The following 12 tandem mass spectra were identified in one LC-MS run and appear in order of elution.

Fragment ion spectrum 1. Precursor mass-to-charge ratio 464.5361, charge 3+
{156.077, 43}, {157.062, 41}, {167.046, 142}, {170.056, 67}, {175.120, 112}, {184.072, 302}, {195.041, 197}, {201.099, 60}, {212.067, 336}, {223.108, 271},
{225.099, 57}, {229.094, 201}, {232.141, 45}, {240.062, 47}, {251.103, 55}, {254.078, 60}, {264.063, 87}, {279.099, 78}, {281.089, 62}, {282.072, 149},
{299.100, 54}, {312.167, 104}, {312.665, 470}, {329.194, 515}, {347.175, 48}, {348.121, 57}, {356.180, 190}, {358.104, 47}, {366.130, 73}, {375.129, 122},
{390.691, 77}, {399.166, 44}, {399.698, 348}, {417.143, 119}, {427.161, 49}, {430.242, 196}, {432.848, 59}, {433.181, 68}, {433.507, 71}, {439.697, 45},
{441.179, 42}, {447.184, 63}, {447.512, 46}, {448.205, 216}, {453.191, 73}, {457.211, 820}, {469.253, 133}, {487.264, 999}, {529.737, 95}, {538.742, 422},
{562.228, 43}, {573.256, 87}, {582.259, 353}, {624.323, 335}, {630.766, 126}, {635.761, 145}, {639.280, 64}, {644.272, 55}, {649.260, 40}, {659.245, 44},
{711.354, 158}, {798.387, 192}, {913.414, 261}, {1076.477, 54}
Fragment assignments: 175.120: y1, 201.099: a2, 212.067: b2-17, 223.108: internal SY-28, 225.099: internal SH, 229.094: b2, 232.141: y2, 251.103: internal SY, 279.099: internal YD, 299.100: b3-17, 312.167: y3-17, 312.665: y6^2, 329.194: y3, 347.175: y7-18^2, 348.121: internal SYD-18, 356.180: y7^2, 366.130: internal SYD, 390.691: y8-18^2, 399.698: y8^2, 427.161: internal DSSH, 430.242: y4, 448.205: y9-18^2, 457.211: y9^2, 469.253: y5-18, 487.264: y5, 529.737: y10-18^2, 538.742: y10^2, 573.256: y11-18^2, 582.259: y11^2, 624.323: y6, 630.766: y12-17^2, 639.280: y12^2, 711.354: y7, 798.387: y8, 913.414: y9, 1076.477: y10
First choice: NNSYDSSHGTPGR (prob. 99%)
Mass error: +0.2 ppm; Neutral mass: 1390.586 Da; Order not shown by the fragments: none

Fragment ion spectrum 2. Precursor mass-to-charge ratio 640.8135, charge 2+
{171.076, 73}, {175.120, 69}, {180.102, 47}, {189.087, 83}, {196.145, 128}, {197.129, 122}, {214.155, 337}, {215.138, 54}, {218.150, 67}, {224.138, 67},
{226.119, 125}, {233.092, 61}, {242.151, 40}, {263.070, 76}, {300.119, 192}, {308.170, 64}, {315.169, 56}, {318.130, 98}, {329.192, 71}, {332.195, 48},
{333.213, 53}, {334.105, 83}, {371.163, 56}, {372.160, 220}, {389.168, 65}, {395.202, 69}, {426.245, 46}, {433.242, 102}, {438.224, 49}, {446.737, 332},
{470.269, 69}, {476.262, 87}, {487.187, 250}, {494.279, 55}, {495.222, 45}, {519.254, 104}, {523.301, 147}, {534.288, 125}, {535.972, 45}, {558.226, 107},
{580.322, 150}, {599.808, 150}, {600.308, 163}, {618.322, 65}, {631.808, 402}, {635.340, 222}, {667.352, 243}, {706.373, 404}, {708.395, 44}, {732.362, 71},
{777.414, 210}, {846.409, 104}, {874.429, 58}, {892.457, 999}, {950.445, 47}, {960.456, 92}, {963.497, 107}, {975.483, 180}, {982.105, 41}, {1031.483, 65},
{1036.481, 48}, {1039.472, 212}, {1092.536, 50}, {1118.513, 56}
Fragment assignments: 171.076: b2-18, 175.120: y1, 189.087: b2, 226.119: internal PQ, 300.119: b3-18, 318.130: b3, 329.192: y3, 371.163: b4-18, 389.168: b4, 426.245: y4, 438.224: y9-17^2, 446.737: y9^2, 523.301: y5, 580.322: y6, 631.808: precursor-18^2, 667.352: y7, 777.414: y8-18, 892.457: y9, 963.497: y10, 1031.483: b11-18, 1092.536: y11
First choice: STEAPQSGPPPGR (prob. 99%)
Mass error: -2.5 ppm; Neutral mass: 1279.612 Da; Order not shown by the fragments: S1-T2, P5-Q6, P11-G12

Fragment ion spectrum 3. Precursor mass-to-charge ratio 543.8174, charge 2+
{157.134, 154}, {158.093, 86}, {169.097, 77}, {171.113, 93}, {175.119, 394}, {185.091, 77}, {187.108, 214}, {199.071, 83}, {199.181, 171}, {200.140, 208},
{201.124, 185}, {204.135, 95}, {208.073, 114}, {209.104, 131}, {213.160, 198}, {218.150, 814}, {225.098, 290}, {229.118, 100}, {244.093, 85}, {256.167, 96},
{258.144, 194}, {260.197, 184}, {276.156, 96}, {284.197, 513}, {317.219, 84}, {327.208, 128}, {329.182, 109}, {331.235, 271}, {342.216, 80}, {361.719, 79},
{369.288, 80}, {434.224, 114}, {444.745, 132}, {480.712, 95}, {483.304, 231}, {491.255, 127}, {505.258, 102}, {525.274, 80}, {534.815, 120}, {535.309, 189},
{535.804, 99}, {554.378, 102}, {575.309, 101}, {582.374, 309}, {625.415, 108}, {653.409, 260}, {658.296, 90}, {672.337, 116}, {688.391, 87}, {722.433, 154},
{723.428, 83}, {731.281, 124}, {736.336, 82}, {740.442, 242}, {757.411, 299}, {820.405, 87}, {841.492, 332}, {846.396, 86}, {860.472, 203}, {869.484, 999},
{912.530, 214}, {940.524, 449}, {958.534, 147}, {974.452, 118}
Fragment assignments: 171.113: internal VA, 200.140: y2-18, 201.124: y2-17, 213.160: internal VI, 218.150: y2, 258.144: internal VAS, 284.197: internal IVA, 327.208: b7^2, 329.182: y3-18, 361.719: b8-18^2, 434.224: y4, 483.304: b5, 505.258: y5, 534.815: precursor-18^2, 535.309: precursor-17^2, 554.378: a6, 582.374: b6, 625.415: a7, 653.409: b7, 722.433: b8-18, 740.442: b8, 841.492: a9, 869.484: b9, 912.530: a10, 940.524: b10
First choice: RGGVIVASEAK (prob. 99%)
Mass error: +0.9 ppm; Neutral mass: 1085.620 Da; Order not shown by the fragments: R1-I5

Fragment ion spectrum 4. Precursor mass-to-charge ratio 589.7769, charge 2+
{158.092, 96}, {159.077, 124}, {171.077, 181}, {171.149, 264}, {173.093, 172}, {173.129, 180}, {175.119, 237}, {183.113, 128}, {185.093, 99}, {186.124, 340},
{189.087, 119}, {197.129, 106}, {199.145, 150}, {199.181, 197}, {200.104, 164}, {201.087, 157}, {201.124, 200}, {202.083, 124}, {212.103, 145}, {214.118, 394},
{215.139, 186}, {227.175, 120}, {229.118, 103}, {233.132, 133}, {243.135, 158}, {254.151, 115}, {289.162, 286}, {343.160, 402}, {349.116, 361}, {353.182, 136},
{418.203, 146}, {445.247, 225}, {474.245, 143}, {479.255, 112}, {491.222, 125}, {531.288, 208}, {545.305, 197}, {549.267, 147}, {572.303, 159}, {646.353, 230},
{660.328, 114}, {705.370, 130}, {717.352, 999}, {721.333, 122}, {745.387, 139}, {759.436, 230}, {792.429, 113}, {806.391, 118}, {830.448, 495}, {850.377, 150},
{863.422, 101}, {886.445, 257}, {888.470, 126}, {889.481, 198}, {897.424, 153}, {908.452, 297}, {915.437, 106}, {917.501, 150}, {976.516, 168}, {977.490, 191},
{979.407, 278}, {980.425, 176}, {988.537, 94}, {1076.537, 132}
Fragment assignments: 158.092: y1-17, 175.119: y1, 202.083: b2, 289.162: y2, 349.116: b3, 418.203: y3, 531.288: y4, 660.328: y5, 717.352: y6, 830.448: y7, 977.490: y8
First choice: SNM[Oxidation]IGEIENR (prob. 99%)
Mass error: -0.4 ppm; Neutral mass: 1177.539 Da; Order not shown by the fragments: S1-N2

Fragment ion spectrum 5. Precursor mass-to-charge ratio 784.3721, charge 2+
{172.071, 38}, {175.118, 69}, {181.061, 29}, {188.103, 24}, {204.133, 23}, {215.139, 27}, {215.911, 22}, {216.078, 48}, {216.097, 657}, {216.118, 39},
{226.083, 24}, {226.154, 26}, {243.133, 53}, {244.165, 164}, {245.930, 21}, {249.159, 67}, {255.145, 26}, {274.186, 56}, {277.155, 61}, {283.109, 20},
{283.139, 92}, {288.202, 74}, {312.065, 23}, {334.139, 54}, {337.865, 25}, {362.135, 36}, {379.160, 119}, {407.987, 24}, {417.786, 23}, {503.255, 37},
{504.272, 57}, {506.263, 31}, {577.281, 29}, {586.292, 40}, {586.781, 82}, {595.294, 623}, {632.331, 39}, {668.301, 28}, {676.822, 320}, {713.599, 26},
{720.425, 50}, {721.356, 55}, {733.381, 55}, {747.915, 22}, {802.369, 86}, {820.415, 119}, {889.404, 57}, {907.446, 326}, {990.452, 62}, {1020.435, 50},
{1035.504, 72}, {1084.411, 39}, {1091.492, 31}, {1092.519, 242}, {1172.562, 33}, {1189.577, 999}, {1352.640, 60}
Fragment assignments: 175.118: y1, 188.103: a2, 215.139: internal EL-28, 216.097: b2, 243.133: internal EL, 283.139: internal PGQ, 288.202: y2, 362.135: b3-17, 379.160: b3, 504.272: y4, 586.292: y11-18^2, 586.781: y11-17^2, 595.294: y11^2, 632.331: y5, 676.822: y12^2, 733.381: y6, 820.415: y7, 907.446: y8, 1035.504: y9, 1092.519: y10, 1189.577: y11, 1352.640: y12
First choice: TNYPGQSSTQSELR (prob. 99%)
Mass error: +1.4 ppm; Neutral mass: 1566.730 Da; Order not shown by the fragments: T1-N2, S11-E12

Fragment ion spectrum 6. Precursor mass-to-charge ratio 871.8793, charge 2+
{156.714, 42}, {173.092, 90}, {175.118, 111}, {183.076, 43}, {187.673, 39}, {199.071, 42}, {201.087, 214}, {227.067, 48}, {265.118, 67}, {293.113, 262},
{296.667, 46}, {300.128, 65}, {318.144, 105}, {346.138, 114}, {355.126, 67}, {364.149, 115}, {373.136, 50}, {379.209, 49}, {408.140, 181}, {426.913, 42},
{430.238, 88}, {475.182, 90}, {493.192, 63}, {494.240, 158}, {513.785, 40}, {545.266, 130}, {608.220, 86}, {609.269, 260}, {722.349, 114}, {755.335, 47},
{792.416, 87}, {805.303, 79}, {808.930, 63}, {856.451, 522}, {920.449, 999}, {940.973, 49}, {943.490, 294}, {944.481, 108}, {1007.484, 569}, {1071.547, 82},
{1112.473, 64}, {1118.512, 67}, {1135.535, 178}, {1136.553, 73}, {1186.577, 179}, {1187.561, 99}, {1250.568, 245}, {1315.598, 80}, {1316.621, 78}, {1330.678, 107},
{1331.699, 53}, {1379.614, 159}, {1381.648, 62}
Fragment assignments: 173.092: a2, 175.118: y1, 183.076: b2-18, 201.087: b2, 265.118: internal YE-28, 293.113: internal YE, 346.138: b3-18, 355.126: internal EDQ-18, 364.149: b3, 373.136: internal EDQ, 408.140: internal YED, 430.238: y4-64, 475.182: b4-18, 493.192: b4, 494.240: y4, 545.266: y5-64, 608.220: b5, 609.269: y5, 722.349: y6, 805.303: b7-18, 856.451: y8-64, 920.449: y8, 943.490: y9-64, 1007.484: y9, 1071.547: y10-64, 1118.512: y10-17, 1135.535: y10, 1186.577: y11-64, 1250.568: y11, 1379.614: y12
First choice: EAYEDQSPTIDATM[Oxidation]R (prob. 99%)
Mass error: -1.4 ppm; Neutral mass: 1741.744 Da; Order not shown by the fragments: E1-A2, P8-T9, A12-M14

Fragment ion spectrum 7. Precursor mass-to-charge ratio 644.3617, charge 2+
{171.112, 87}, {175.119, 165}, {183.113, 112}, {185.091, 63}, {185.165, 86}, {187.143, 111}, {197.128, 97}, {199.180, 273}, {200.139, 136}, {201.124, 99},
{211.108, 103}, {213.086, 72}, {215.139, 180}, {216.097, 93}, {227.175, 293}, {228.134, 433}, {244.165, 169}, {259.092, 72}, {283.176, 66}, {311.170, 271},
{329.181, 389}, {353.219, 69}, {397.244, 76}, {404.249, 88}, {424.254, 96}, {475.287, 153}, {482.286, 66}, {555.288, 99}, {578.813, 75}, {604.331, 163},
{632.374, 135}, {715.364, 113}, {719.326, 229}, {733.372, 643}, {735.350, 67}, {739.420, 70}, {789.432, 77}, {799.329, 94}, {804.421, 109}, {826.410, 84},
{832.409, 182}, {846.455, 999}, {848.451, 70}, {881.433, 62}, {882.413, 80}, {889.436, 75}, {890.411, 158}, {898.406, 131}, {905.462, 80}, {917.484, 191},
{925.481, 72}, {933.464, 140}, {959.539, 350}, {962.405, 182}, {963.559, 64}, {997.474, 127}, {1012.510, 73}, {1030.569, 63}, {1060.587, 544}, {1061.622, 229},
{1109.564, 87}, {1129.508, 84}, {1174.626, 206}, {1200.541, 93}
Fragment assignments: 183.113: internal SL-18, 187.143: internal TL-28, 197.128: internal TL-18, 199.180: internal LI-28, 200.139: a2, 201.124: internal SL, 211.108: b2-17, 215.139: internal TL, 216.097: internal NT, 227.175: internal LI, 228.134: b2, 259.092: internal EE, 311.170: b3-18, 329.181: b3, 404.249: y4, 424.254: b4-18, 475.287: y5, 578.813: y11-18^2, 604.331: y6, 715.364: y7-18, 733.372: y7, 846.455: y8, 959.539: y9, 1060.587: y10, 1174.626: y11
First choice: INTLIEEAGSLK (prob. 99%)
Mass error: +0.5 ppm; Neutral mass: 1286.709 Da; Order not shown by the fragments: G9-K12

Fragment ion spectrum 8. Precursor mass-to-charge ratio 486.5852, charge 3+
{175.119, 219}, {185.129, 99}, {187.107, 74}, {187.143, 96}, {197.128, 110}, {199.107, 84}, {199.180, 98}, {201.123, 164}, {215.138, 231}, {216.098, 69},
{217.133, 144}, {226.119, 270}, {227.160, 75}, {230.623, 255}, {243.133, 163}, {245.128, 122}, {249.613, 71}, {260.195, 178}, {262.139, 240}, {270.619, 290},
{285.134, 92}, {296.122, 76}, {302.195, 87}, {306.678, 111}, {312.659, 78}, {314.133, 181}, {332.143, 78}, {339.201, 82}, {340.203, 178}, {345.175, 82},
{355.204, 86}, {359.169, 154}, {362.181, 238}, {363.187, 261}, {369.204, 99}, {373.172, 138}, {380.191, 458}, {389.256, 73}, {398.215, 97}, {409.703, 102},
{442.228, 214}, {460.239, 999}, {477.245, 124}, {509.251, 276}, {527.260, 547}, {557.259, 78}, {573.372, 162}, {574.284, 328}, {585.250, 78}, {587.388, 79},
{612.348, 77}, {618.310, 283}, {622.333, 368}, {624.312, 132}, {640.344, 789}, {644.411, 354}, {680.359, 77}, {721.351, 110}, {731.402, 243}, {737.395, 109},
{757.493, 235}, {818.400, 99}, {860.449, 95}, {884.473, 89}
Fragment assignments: 199.107: internal PT, 215.138: a2, 217.133: internal PF-28, 230.623: y4^2, 243.133: b2, 245.128: internal PF, 262.139: y2, 285.134: internal HF, 296.122: internal PTD-18, 314.133: internal PTD, 345.175: y3-18, 359.169: internal PFN, 362.181: b3-18, 363.187: y3, 369.204: b6^2, 380.191: b3, 398.215: internal IHF, 409.703: y7^2, 442.228: y4-18, 460.239: y4, 509.251: b4-18, 527.260: b4, 557.259: y5-17, 574.284: y5, 612.348: a5, 622.333: b5-18, 640.344: b5, 721.351: y6, 737.395: b6, 818.400: y7, 884.473: b7
First choice: EIHFLPFNPTDK (prob. 99%)
Mass error: -0.9 ppm; Neutral mass: 1456.734 Da; Order not shown by the fragments: E1-I2, D11-K12

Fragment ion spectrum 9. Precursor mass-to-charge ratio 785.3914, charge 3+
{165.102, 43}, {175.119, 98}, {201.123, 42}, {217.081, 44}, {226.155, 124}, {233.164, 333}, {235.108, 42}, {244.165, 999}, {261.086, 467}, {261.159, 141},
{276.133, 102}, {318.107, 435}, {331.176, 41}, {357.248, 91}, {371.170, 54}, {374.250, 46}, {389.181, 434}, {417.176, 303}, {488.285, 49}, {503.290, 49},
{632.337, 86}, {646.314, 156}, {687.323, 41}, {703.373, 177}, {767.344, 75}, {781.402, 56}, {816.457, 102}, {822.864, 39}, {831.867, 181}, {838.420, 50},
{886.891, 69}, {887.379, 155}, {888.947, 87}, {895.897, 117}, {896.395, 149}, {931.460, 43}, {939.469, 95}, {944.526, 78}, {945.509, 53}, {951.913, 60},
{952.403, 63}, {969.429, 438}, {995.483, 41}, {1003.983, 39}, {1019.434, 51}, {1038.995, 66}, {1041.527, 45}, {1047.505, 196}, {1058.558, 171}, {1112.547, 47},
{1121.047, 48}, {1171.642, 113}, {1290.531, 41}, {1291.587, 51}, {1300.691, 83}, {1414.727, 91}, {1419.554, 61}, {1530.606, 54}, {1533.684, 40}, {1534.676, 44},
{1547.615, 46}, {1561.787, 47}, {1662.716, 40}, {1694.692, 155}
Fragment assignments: 175.119: y1, 233.164: a2, 261.159: b2, 374.250: y3, 503.290: y4, 632.337: y5, 703.373: y6, 781.402: y13^2, 816.457: y7, 838.420: y14^2, 888.947: y15^2, 939.469: y16^2, 944.526: y8, 995.483: y17-17^2, 1003.983: y17^2, 1038.995: y18-17^2, 1041.527: y9-17, 1047.505: y18^2, 1058.558: y9, 1121.047: y19^2, 1171.642: y10, 1300.691: y11, 1414.727: y12, 1561.787: y13
First choice: IFSETTNFNELNQLAEEAKR (prob. 99%)
Mass error: -1.1 ppm; Neutral mass: 2353.152 Da; Order not shown by the fragments: A18-K19

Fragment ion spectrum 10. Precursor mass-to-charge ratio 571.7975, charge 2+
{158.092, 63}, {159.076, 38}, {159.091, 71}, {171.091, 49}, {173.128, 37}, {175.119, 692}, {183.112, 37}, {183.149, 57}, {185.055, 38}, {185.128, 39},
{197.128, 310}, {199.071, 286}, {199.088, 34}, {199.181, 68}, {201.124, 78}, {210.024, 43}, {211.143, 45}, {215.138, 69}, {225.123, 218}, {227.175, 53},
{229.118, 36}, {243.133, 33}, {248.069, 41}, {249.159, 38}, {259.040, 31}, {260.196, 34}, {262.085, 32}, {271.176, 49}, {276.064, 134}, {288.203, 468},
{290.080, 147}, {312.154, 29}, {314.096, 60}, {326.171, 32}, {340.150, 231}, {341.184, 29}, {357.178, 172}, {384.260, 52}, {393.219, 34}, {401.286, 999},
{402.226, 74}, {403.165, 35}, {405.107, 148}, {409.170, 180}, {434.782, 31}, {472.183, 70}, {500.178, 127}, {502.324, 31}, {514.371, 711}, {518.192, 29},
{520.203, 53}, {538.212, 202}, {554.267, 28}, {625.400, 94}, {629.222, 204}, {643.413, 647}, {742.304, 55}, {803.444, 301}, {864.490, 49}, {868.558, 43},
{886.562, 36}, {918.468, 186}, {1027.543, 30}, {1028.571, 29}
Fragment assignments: 158.092: y1-17, 175.119: y1, 197.128: a2, 199.181: internal IL-28, 201.124: internal LD-28, 215.138: internal EI-28, 225.123: b2, 227.175: internal IL, 229.118: internal LD, 243.133: internal EI, 248.069: internal DC[Carbamidomethyl]-28, 262.085: internal C[Carbamidomethyl]E-28, 271.176: y2-17, 276.064: internal DC[Carbamidomethyl], 288.203: y2, 290.080: internal C[Carbamidomethyl]E, 312.154: a3, 340.150: b3, 384.260: y3-17, 393.219: y6-18^2, 401.286: y3, 402.226: y6^2, 403.165: internal C[Carbamidomethyl]EI, 405.107: internal DC[Carbamidomethyl]E, 472.183: a4, 500.178: b4, 514.371: y4, 518.192: internal LDC[Carbamidomethyl]E, 625.400: y5-18, 629.222: b5, 643.413: y5, 742.304: b6, 803.444: y6, 918.468: y7
First choice: [Gln->pyro-Glu]-QLDC[Carbamidomethyl]EILIR (prob. 99%)
Mass error: +0.3 ppm; Neutral mass: 1141.580 Da; Order not shown by the fragments: Q1-L2

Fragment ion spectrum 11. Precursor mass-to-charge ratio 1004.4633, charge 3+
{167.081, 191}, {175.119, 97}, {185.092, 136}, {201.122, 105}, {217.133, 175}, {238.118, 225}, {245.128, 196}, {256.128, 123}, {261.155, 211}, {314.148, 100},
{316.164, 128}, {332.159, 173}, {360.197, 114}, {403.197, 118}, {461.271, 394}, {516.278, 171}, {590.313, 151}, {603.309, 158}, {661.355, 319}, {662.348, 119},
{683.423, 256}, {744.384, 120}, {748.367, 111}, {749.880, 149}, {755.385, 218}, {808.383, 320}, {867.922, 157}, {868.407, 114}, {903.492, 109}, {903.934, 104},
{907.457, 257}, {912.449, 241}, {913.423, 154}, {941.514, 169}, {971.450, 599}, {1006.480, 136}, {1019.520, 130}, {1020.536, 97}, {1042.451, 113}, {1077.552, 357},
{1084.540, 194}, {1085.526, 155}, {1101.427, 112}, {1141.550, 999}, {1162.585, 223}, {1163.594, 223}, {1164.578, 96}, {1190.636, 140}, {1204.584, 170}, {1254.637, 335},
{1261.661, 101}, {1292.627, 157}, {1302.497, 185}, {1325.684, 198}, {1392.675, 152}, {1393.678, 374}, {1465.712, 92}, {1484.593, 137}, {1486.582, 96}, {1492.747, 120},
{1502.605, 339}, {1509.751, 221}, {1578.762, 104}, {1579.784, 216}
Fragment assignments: 167.081: internal SP-18, 185.092: internal SP, 201.122: b2, 217.133: internal PF-28, 238.118: internal PSA-18, 245.128: internal PF, 256.128: internal PSA, 261.155: y2, 314.148: internal SPF-18, 316.164: internal PFA, 332.159: internal SPF, 403.197: internal SPFA, 461.271: y4, 516.278: b5, 590.313: y5, 603.309: b6, 661.355: y6, 744.384: y7-64, 748.367: b7-18, 755.385: y14^2, 808.383: y7, 913.423: b8, 971.450: y8, 1020.536: y9-64, 1042.451: b9, 1077.552: y10-64, 1084.540: y9, 1141.550: y10, 1190.636: y11-64, 1254.637: y11, 1325.684: y12, 1484.593: b14-18, 1492.747: y14-17, 1502.605: b14, 1509.751: y14
First choice: LSPFASYM[Oxidation]ESGDSNPSALGLYM[Oxidation]AESLNK (prob. 99%)
Mass error: +3.5 ppm; Neutral mass: 3010.368 Da; Order not shown by the fragments: L1-S2, P3-A5, Y7-M8, S10-N14, P15-S16, S25-L26, N27-K28

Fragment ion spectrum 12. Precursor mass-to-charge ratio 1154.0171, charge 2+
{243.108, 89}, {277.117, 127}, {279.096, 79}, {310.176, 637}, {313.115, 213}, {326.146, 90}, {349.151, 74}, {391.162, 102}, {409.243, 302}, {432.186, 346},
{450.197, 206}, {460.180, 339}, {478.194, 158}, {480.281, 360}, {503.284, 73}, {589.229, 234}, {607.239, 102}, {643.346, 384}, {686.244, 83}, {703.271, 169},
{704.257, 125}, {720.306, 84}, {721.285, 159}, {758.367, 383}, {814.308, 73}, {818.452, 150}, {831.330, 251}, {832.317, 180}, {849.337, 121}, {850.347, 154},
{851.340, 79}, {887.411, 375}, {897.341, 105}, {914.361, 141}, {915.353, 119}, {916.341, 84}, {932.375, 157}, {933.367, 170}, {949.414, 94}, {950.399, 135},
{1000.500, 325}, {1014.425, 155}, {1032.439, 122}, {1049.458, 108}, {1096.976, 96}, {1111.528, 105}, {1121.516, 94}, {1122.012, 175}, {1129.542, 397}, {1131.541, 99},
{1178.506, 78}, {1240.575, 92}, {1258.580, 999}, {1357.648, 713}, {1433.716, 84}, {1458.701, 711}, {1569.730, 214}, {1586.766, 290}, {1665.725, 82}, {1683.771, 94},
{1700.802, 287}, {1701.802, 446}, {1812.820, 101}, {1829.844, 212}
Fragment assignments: 243.108: internal NQ, 277.117: internal FE, 279.096: internal DY, 310.176: y2, 313.115: b4-18, 349.151: internal SGGF, 391.162: internal FEN, 409.243: y3, 450.197: a5, 460.180: b5-18, 478.194: b5, 480.281: y4, 589.229: b6-18, 607.239: b6, 643.346: y5, 703.271: b7-18, 704.257: b7-17, 721.285: b7, 758.367: y6, 831.330: b8-18, 832.317: b8-17, 849.337: b8, 887.411: y7, 932.375: b9-18, 933.367: b9-17, 950.399: b9, 1000.500: y8, 1032.439: b10-17, 1049.458: b10, 1111.528: y9-18, 1129.542: y9, 1178.506: b11, 1240.575: y10-18, 1258.580: y10, 1357.648: y11, 1458.701: y12, 1569.730: y13-17, 1586.766: y13, 1683.771: y14-17, 1700.802: y14, 1701.802: y14 iso1, 1812.820: y15-17, 1829.844: y15
First choice: ESGGFENQTVEELEDYAVYK (prob. 99%)
Mass error: -1.3 ppm; Neutral mass: 2306.020 Da; Order not shown by the fragments: E1-F5, Y19-K20

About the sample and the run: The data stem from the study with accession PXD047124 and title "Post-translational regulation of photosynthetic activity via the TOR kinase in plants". Sample organism: Nicotiana benthamiana. The study asks how TOR kinase regulates the chloroplast ppGpp synthase RSH3. Proteomic runs in Nicotiana benthamiana leaves test proximity labelling of proteins by TurboID-LST8 against a TurboID-YFP control (with or without co-expressed RSH3-GFP, 30 min or 2 h biotin). They also map phosphosites on immunoprecipitated RSH3 N-terminal region-GFP after TOR inhibition with AZD-8055 or a mock control. Sample conditions: material: leaf; treatment: biotin labelling; extract: streptavidin enrichment of biotinylated proteins. Enzymatic digestion was performed using trypsin. MS/MS on Q Exactive, fragmentation by HCD.